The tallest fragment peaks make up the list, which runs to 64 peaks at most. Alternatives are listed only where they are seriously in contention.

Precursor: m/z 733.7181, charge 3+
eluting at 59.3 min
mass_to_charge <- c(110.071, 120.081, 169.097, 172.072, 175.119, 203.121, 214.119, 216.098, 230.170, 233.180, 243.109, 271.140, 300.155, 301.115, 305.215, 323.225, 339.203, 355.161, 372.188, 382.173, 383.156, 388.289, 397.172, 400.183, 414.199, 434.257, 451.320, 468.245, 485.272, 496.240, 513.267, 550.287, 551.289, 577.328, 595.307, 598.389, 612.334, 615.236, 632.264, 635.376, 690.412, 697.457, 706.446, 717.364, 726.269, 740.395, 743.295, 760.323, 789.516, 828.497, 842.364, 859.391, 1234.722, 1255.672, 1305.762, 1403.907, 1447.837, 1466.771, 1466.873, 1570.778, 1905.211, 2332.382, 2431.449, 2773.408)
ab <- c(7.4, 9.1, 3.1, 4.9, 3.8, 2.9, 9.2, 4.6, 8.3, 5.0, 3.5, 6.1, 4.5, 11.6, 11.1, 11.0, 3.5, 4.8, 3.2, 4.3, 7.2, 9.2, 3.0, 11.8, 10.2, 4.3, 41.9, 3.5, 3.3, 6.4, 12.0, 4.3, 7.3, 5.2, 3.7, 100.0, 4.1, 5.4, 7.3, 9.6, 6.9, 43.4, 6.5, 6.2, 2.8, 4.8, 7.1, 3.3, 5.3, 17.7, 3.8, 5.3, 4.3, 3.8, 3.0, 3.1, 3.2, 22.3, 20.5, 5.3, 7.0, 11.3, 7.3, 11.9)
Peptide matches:
- VNGEIVQSSNTNQMVFK[+304.2071], probability 0.99
Precursor mass error: -0.1 ppm; Backbone bonds with an ion: 10 of 16; From protein: Oxaloacetate tautomerase Fahd2a, mitochondrial (Fahd2a, B2RYW9); Organism: Rattus norvegicus; Neutral mass: 2198.132 Da; Residues the ladder does not order: V1-N2, S8-Q13
Annotated peaks:
- y2, 598.389
- y3, 697.457
- y1, 451.320
- y4, 828.497
- b5, 513.267
- b4, 400.183
- NGE internal, 301.115
- cleaved tag, 305.215
- NGEI internal, 414.199
- b2, 214.119
- immonium F, 120.081
- b4-NH3, 383.156
- b5-NH3, 496.240
- b3, 271.140
- y11-NH3, 1570.778
- y7-H2O^2, 577.328
- NG internal, 172.072
- b7, 740.395
- QS internal, 216.098
- GEI internal, 300.155
- b4-H2O, 382.173
- b6, 612.334
- b6-NH3, 595.307
- NQ internal, 243.109
- a5, 485.272
- a4, 372.188

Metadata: Taxonomy: Rattus norvegicus. Sample conditions: material: hippocampus; time: aged (70 weeks old at start); tmt mix: ethanol gavage and water gavage rats; fraction: 21. Protease used: trypsin. Mass spectrometer used: Q Exactive HF.